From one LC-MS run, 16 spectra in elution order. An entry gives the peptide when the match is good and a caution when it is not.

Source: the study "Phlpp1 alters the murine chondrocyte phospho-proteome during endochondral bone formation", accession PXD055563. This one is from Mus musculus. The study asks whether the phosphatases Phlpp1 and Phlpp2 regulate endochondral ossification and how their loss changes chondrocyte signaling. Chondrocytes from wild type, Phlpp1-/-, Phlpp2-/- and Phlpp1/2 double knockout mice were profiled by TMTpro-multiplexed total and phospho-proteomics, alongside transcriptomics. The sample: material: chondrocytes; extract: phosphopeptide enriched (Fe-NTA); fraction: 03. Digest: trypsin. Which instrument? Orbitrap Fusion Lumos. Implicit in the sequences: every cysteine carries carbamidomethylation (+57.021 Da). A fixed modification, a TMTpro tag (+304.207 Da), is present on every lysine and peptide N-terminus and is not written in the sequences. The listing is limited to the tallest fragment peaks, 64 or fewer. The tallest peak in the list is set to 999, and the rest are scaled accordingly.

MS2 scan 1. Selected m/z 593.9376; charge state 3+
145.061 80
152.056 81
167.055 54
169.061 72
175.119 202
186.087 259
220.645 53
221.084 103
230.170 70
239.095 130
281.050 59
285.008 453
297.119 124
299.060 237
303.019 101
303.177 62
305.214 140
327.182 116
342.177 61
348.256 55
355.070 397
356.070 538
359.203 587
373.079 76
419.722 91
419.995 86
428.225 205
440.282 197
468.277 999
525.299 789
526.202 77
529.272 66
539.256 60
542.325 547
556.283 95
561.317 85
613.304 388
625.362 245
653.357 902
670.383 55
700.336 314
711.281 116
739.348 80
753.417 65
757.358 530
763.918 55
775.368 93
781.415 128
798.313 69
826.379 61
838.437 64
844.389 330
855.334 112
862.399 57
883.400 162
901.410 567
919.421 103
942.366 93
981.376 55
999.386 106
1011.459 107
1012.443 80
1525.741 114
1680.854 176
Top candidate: YGQQGSGSGQS[+79.9663]PSR
P(correct): 99%
Matched peaks: b1 468.277; b3 653.357; b2 525.299; y3 359.203; y10-H3PO4 901.410; y8-H3PO4 757.358; y6-H3PO4 613.304; y9-H3PO4 844.389; y7-H3PO4 700.336; int GQ 186.087; a3 625.362; y4-H3PO4 428.225; y1 175.119; a1 440.282; whole tag 305.214; b4 781.415; y6 711.281; y8 855.334; y10 999.386; y5-H3PO4 556.283; y9 942.366; int GS 145.061; y4 526.202; y7 798.313; a4 753.417; b5 838.437; y3-NH3 342.177; y10-H2O 981.376

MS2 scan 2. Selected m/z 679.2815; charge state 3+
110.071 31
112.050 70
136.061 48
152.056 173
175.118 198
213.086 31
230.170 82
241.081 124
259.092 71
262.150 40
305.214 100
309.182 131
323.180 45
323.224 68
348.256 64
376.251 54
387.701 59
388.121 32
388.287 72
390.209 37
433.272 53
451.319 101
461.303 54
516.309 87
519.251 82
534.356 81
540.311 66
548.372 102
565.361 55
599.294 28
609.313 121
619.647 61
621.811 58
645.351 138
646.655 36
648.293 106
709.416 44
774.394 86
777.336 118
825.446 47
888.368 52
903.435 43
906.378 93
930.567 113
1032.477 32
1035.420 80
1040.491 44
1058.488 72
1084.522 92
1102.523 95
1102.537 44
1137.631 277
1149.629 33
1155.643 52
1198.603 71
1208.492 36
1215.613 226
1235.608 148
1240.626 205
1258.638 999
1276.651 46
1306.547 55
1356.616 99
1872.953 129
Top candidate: AGT[+79.9663]EEEEEEEEQSR
P(correct): 99%
Matched peaks: y1 175.118; b4-H3PO4 645.351; y6 777.336; y5 648.293; whole tag 305.214; y7 906.378; b3-H3PO4 516.309; b5-H3PO4 774.394; y4 519.251; y8 1035.420; a1 348.256; b1 376.251; b2 433.272; y7-H2O 888.368; b6-H3PO4 903.435; y2 262.150; y3 390.209; b7-H3PO4 1032.477

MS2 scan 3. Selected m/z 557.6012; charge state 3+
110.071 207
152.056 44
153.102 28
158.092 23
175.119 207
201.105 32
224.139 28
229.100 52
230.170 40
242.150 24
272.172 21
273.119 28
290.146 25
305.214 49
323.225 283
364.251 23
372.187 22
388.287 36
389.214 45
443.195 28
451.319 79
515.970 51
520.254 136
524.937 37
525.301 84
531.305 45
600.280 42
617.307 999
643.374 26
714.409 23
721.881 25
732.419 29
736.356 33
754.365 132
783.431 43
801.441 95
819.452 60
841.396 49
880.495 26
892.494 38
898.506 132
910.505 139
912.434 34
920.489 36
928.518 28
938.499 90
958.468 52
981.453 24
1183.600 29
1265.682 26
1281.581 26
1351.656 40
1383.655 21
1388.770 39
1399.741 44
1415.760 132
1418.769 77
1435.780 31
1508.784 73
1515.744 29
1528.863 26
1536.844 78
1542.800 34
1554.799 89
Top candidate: SSLS[+79.9663]ASHPMVDR
P(correct): 50%
Not ruled out: SS[+79.9663]LSASHPMVDR - 25%; S[+79.9663]SLSASHPMVDR - 25%
Matched peaks under the best match: y5 617.307; imm(H) 110.071; y1 175.119; y4 520.254; y6 754.365; b6-H3PO4 819.452; int PM 229.100; y7 841.396; whole tag 305.214; y3 389.214; y5-NH3 600.280; parent-H3PO4³⁺ 524.937; y8 912.434; y6-H2O 736.356; int PM-CO 201.105; b5-H3PO4 732.419; y2-NH3 273.119; int PMVD 443.195; y2 290.146; y9-H3PO4 981.453; a1 364.251; y1-NH3 158.092; y3-NH3 372.187

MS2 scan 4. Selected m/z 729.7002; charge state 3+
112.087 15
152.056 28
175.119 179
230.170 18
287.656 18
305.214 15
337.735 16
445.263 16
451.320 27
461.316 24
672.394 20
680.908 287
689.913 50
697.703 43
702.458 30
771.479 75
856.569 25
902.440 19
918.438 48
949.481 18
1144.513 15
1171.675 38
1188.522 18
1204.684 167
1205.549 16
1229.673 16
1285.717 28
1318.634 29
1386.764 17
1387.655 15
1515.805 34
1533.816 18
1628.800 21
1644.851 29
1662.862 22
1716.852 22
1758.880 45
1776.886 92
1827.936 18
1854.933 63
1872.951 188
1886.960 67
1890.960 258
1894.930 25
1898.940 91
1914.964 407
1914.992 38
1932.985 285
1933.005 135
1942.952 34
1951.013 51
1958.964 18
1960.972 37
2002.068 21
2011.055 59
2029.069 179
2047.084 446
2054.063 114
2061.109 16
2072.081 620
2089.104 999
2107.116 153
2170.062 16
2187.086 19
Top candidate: RLQS[+79.9663]IGTENTEENRR
P(correct): 90%
Matched peaks: y1 175.119; b4-H3PO4 771.479; y7 918.438; b13-H3PO4 1758.880; b14-H3PO4 1914.992; b8-H3PO4 1171.675; b11-H3PO4 1515.805; b3 702.458; y11 1318.634; b12-H3PO4 1644.851; b9-H3PO4 1285.717; b1 461.316; y14-H3PO4 1628.800; parent 2187.086; y4²⁺ 287.656; y10-NH3 1188.522; b10-H3PO4 1386.764; y10 1205.549; y3 445.263; imm(R-NH3) 112.087; whole tag 305.214; y12-H3PO4 1387.655

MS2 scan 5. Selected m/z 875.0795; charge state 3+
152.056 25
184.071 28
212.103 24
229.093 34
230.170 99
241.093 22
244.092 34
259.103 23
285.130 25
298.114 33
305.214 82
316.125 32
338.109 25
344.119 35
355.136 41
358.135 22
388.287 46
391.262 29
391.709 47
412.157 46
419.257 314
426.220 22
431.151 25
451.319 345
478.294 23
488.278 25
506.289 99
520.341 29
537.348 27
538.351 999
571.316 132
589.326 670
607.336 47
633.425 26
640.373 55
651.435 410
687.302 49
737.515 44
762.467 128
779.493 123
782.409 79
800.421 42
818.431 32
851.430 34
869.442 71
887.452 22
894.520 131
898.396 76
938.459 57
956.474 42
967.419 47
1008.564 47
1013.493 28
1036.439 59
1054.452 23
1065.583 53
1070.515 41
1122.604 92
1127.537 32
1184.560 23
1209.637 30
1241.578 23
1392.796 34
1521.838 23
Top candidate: NST[+79.9663]PNSSGGGGGGSGGNDQLSK
P(correct): 95%
Matched peaks: y2 538.351; b3-H3PO4 589.326; y3 651.435; y1 451.319; b1 419.257; y5 894.520; y4-NH3 762.467; y4 779.493; b2 506.289; y8 1122.604; whole tag 305.214; b5 898.396; y7 1065.583; b3 687.302; b6-H2O 967.419; y6 1008.564; b5-H3PO4 800.421; int GGND 344.119; int GGN 229.093; int DQ 244.092; int SGGN 316.125; y9 1209.637; a1 391.262; y2-H2O 520.341; y3-H2O 633.425; b2-H2O 488.278; int PN 212.103; b7-H2O 1054.452; int SGGG 259.103; a2 478.294; b6-H3PO4 887.452; int NDQ 358.135

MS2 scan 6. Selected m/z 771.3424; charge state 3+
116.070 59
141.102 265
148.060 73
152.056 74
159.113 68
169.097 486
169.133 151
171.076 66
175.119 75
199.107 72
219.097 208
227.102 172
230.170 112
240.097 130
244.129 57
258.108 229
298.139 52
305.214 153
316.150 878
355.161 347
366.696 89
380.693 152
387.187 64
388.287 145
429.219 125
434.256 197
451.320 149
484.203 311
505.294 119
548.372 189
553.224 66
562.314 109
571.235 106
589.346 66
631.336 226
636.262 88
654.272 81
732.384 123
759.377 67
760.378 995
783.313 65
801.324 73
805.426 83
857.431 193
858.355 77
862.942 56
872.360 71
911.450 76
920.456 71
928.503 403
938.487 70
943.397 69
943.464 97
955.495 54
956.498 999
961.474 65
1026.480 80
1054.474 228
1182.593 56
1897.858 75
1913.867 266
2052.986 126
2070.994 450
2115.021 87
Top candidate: EAGS[+79.9663]EPVPEQESTEAAPAE
P(correct): 99%
Matched peaks: b7-H3PO4 956.498; b5-H3PO4 760.378; y3 316.150; int AP 169.097; int PEQ 355.161; int PEQE 484.203; int AP-CO 141.102; int EQ 258.108; b7 1054.474; b4-H3PO4 631.336; y2 219.097; b1 434.256; b6-H3PO4 857.431; int EP 227.102; whole tag 305.214; int EQ-H2O 240.097; b2 505.294; b3 562.314; int PEQES 571.235; a7 1026.480; b5 858.355; y1 148.060; int EP-CO 199.107; y4 387.187; b9-H3PO4 1182.593; y3-H2O 298.139

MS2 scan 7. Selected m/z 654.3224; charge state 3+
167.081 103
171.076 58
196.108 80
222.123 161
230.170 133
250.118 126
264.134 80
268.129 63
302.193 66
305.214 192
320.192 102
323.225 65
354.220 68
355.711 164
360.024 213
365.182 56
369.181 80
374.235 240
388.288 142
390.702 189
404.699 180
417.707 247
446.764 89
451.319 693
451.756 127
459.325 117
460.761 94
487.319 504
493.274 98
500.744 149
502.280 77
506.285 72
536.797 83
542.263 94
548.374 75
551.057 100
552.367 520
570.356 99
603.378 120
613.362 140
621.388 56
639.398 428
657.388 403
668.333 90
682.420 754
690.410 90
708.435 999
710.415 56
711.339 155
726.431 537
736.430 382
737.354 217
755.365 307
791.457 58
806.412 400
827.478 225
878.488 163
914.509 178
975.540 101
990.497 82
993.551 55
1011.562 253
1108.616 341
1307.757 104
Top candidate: S[+79.9663]ITS[+79.9663]PPSTSSTK
P(correct): 80%
Not ruled out: S[+79.9663]IT[+79.9663]SPPSTSSTK - 20%
Matched peaks under the best match: y1 451.319; y4 726.431; y2 552.367; b2-H3PO4 487.319; y3 639.398; y8 1108.616; b4-H3PO4 755.365; y7 1011.562; y5 827.478; whole tag 305.214; y6 914.509; b3-H2O 668.333; y7²⁺ 506.285; y3-H2O 621.388; y7-H2O 993.551

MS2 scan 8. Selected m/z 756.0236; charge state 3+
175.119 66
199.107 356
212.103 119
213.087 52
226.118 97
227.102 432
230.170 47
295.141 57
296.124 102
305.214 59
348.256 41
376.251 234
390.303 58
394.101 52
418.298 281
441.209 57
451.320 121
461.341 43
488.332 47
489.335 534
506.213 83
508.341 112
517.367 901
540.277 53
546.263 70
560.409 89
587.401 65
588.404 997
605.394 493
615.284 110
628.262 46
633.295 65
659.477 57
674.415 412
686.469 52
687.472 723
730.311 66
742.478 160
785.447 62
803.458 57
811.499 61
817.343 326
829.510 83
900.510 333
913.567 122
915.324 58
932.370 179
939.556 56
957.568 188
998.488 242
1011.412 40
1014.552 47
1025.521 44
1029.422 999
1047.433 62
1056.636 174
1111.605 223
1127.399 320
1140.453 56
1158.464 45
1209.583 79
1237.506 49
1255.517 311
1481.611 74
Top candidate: ALVVPEPEPDSDS[+79.9663]NQER
P(correct): 70%
Not ruled out: ALVVPEPEPDS[+79.9663]DSNQER - 25%
Matched peaks under the best match: y9-H3PO4 1029.422; b3 588.404; b4 687.472; b2 489.335; int PE 227.102; int PE-CO 199.107; y7-H3PO4 817.343; y9 1127.399; y11-H3PO4 1255.517; b1 376.251; y8-H3PO4 932.370; b6 913.567; y5-H3PO4 615.284; a3 560.409; y13-H3PO4 1481.611; y4 546.263; y1 175.119; y6-H3PO4 730.311; whole tag 305.214; y7 915.324; a4 659.477; int PD 213.087; y11-H3PO4²⁺ 628.262; y10-H3PO4 1158.464; a2 461.341; a1 348.256

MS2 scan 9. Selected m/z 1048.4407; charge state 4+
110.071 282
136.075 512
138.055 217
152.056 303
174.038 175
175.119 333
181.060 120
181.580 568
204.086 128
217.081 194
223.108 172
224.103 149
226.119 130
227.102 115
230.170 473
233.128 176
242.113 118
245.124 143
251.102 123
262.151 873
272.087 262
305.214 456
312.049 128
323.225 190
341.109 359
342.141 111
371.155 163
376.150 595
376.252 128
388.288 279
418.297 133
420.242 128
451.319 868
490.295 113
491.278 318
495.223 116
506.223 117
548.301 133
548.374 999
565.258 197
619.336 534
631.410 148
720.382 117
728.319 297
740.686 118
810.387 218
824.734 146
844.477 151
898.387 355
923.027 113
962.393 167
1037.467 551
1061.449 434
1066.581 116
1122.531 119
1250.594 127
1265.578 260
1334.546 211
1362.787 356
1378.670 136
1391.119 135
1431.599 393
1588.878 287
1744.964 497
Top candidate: ADGATSDDLDLHDDRLSYLS[+79.9663]APGS[+79.9663]EYSM[+15.9949]YSTDSR
P(correct): 15%
Not ruled out: ADGATSDDLDLHDDRLS[+79.9663]YLSAPGS[+79.9663]EYSM[+15.9949]YSTDSR - 10%; ADGATSDDLDLHDDRLS[+79.9663]YLS[+79.9663]APGSEYSM[+15.9949]YSTDSR - 10%; ADGATSDDLDLHDDRLSY[+79.9663]LSAPGSEY[+79.9663]SM[+15.9949]YSTDSR - 5%
Matched peaks under the best match: y2 262.151; b8 1037.467; b4 619.336; imm(Y) 136.075; whole tag 305.214; y9-CH4SO 1061.449; y8-CH4SO 898.387; y1 175.119; b2 491.278; y6 728.319; imm(H) 110.071; b10 1265.578; y5 565.258; y8 962.393; y2-NH3 245.124; b11 1378.670; b3 548.301; int APG 226.119; b1 376.252; b5 720.382

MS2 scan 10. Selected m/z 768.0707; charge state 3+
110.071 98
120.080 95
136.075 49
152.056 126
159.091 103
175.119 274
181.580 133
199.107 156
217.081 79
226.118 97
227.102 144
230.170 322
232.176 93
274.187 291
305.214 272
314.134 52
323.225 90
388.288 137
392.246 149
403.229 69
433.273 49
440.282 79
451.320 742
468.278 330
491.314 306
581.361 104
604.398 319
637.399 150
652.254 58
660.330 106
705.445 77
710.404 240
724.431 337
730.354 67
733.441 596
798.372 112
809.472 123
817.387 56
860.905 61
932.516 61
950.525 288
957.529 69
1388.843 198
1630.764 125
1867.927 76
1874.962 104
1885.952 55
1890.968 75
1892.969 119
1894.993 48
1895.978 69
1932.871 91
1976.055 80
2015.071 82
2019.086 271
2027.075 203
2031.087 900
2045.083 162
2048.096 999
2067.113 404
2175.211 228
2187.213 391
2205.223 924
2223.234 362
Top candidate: YIEVFKSS[+79.9663]QEEVR
P(correct): 65%
Not ruled out: YIEVFKS[+79.9663]SQEEVR - 25%
Matched peaks under the best match: b1 468.278; y2 274.187; y1 175.119; whole tag 305.214; b3 710.404; b6 1388.843; b4 809.472; y5 660.330; b2 581.361; imm(F) 120.080; a1 440.282; y3 403.229; imm(Y) 136.075

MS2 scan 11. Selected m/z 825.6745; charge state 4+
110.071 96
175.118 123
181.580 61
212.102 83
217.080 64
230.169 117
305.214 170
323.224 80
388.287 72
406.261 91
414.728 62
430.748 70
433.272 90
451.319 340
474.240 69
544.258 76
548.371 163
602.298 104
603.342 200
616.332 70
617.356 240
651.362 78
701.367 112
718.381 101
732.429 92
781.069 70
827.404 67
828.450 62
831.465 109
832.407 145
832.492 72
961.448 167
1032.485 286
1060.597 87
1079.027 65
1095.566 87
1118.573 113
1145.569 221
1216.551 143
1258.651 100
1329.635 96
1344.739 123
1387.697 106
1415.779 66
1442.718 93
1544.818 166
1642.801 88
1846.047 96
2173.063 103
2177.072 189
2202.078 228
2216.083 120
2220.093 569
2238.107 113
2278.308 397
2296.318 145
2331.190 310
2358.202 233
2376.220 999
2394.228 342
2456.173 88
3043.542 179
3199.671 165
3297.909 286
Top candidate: TAS[+79.9663]APNLAETEKETAEHLNLAGTSR
P(correct): 90%
Matched peaks: b4-H3PO4 617.356; whole tag 305.214; y1 175.118; y8 831.465; y7 718.381; imm(H) 110.071; b1 406.261; y17²⁺ 1095.566; b6-H3PO4 828.450

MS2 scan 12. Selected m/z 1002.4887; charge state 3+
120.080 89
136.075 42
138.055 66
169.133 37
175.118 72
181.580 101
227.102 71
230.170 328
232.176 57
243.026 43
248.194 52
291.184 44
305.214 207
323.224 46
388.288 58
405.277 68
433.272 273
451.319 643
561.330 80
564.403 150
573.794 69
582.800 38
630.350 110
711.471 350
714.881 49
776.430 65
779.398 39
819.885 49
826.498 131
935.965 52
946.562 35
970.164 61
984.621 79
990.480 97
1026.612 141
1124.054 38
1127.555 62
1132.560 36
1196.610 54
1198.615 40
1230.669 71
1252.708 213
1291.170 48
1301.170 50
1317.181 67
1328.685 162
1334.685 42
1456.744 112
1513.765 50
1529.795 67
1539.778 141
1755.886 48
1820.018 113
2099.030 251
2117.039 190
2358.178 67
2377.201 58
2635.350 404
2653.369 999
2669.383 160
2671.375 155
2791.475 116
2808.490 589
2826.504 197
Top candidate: QQS[+79.9663]TGSDRLSQT[+79.9663]PESLDFLK
P(correct): 50%
Not ruled out: QQS[+79.9663]TGSDRLS[+79.9663]QTPESLDFLK - 25%; QQST[+79.9663]GSDRLSQT[+79.9663]PESLDFLK - 10%
Matched peaks under the best match: y1 451.319; y3 711.471; b1 433.272; y8 1252.708; whole tag 305.214; y2 564.403; y6 1026.612; y4 826.498; y13-H3PO4 1820.018; b3-H3PO4 630.350; b7-H3PO4 990.480; imm(F) 120.080; b2 561.330; b8-H3PO4²⁺ 573.794; a1 405.277

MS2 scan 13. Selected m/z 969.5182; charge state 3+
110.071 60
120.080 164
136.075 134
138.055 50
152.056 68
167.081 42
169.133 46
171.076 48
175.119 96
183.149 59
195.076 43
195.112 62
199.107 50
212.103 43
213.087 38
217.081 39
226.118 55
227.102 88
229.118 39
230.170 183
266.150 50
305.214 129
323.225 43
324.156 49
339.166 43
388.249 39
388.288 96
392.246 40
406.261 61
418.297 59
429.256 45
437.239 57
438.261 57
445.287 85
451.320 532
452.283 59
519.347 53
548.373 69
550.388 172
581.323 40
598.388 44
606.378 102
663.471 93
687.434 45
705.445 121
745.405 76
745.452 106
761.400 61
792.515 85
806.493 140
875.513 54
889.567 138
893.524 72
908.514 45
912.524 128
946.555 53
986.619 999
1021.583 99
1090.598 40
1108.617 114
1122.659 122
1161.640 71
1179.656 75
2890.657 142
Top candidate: TLSVTSAGSALS[+79.9663]CSTIPPELVK
P(correct): 80%
Not ruled out: TLSVTSAGSALSCS[+79.9663]TIPPELVK - 10%; TLSVTSAGSALSCST[+79.9663]IPPELVK - 5%
Matched peaks under the best match: y6 986.619; y1 451.320; y2 550.388; b5 806.493; y5 889.567; whole tag 305.214; b4 705.445; b9 1108.617; b3 606.378; b8 1021.583; y3 663.471; int PE 227.102; y4 792.515; y5²⁺ 445.287; b10 1179.656; b6 893.524; b10-H2O 1161.640; int PP 195.112; b1 406.261; int IPPE 437.239; b6-H2O 875.513; b7-H2O 946.555; b2 519.347; int PE-CO 199.107; int PPE 324.156; b4-H2O 687.434; b9-H2O 1090.598; y4-NH3²⁺ 388.249

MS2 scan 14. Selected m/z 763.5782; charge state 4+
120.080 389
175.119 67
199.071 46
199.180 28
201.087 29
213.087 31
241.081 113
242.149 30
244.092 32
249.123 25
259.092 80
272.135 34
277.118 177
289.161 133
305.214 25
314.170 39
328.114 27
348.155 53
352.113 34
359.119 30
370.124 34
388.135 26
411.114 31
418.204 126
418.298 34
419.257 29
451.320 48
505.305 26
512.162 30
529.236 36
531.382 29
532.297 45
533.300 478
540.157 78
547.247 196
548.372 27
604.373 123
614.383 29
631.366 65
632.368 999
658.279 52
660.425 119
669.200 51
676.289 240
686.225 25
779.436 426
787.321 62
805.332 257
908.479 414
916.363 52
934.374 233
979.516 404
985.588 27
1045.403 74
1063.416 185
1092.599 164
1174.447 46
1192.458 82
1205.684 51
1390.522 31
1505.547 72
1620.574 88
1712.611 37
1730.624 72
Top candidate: GGNVFEALIQDDS[+79.9663]EEEEEEEENR
P(correct): 99%
Matched peaks: b4 632.368; b3 533.300; b5 779.436; b6 908.479; b7 979.516; imm(F) 120.080; y6 805.332; y5 676.289; y7 934.374; y4 547.247; y8 1063.416; int FE 277.118; b8 1092.599; y2 289.161; y3 418.204; a4 604.373; int EE-H2O 241.081; y13-H3PO4 1620.574; y9 1192.458; int EE 259.092; y8-H2O 1045.403; y12-H3PO4 1505.547; y1 175.119; y6-H2O 787.321; int FEA 348.155; y5-H2O 658.279; y7-H2O 916.363; b9 1205.684; y9-H2O 1174.447; int EAL 314.170; y4-H2O 529.236; y2-NH3 272.135; int EEE-H2O 370.124; int QD 244.092; y11-H3PO4 1390.522; int IQ 242.149; int QDD 359.119; int EA 201.087; b2 419.257; int EEE 388.135; a3 505.305; int FE-CO 249.123; whole tag 305.214

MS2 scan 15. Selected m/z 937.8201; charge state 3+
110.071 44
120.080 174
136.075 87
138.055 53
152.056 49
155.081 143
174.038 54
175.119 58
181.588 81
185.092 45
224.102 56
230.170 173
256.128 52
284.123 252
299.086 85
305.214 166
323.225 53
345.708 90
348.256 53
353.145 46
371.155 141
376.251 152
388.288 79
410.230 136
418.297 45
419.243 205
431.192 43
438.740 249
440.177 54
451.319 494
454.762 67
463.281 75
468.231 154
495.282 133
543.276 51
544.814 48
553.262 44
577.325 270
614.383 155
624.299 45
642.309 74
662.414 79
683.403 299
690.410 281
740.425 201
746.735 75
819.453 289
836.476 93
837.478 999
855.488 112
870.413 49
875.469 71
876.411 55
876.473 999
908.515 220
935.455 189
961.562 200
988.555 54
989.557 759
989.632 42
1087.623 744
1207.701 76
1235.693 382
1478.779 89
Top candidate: ASNLEGLVFPGESSLAPGS[+79.9663]YK
P(correct): 99%
Matched peaks: b6 876.473; y5-H3PO4 837.478; b7 989.557; y1 451.319; b9 1235.693; y3-H3PO4 683.403; b5 819.453; b4 690.410; b3 577.325; int PGE 284.123; y6-H3PO4 908.515; y5-H3PO4²⁺ 419.243; y4-H3PO4 740.425; a7 961.562; y5 935.455; imm(F) 120.080; whole tag 305.214; y2 614.383; y5²⁺ 468.231; b1 376.251; int PG 155.081; int PGES 371.155; y12-H3PO4 1478.779; imm(Y) 136.075; a4 662.414; a9 1207.701; b2 463.281; y6-H3PO4²⁺ 454.762; a1 348.256; int FPGE 431.192

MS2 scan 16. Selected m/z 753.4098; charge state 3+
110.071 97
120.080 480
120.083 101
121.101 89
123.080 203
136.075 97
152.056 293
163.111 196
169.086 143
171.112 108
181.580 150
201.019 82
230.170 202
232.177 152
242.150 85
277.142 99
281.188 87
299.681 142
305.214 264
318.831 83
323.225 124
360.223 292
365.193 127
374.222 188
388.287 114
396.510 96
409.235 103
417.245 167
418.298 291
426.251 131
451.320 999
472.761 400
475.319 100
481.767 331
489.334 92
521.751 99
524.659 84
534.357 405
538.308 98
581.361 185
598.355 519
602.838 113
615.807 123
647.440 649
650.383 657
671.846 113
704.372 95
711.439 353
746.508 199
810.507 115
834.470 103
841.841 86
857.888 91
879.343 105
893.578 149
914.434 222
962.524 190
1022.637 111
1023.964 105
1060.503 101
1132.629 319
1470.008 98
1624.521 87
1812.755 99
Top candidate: LYS[+79.9663]PSQIGAFVLM[+15.9949]K
P(correct): 99%
Matched peaks: y1 451.320; b3-H3PO4 650.383; y3-CH4SO 647.440; y2 598.355; imm(F) 120.080; y2-CH4SO 534.357; y3 711.439; b8-H3PO4 1132.629; b1 418.298; whole tag 305.214; b5-H2O 914.434; y4-CH4SO 746.508; b6-H3PO4 962.524; b2 581.361; y5-CH4SO 893.578; y2²⁺ 299.681; y4 810.507; b5-H3PO4 834.470; b6 1060.503; imm(Y) 136.075; int IGA 242.150